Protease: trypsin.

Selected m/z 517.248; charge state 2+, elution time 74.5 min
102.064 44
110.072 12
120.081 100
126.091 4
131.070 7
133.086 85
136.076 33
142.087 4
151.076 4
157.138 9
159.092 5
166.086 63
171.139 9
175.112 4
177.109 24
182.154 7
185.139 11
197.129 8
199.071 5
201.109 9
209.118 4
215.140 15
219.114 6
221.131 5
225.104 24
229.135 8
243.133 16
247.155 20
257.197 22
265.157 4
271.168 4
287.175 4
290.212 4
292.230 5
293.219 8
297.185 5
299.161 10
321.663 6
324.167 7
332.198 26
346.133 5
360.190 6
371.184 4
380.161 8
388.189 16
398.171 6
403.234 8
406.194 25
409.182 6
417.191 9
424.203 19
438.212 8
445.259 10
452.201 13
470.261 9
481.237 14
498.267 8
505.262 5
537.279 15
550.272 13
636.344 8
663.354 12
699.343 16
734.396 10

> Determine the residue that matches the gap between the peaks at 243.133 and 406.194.
Observed difference: 163.061. Matching residue: tyrosine (Y). Residue mass: 163.063.

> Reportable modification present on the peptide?
No, there is none to report.

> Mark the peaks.
- 120.081: imm F
- 136.076: imm Y
- 166.086: y1+
- 215.140: a2+
- 243.133: b2+
- 265.157: y2+
- 380.161: internal YFS-H2O
- 388.189: b3-H2O+
- 398.171: internal YFS
- 406.194: b3+
- 481.237: y4+

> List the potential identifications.
ELYFSEVF
Confidence: probable

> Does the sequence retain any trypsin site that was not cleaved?
None present.

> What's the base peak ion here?
Ion: imm F. m/z: 120.081. Corresponds to the immonium ion of phenylalanine.

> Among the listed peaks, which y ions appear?
y1, y2 and y4.

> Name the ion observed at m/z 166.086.
mz=166.086; ion=y1+; description=the last residue (F), charge 1+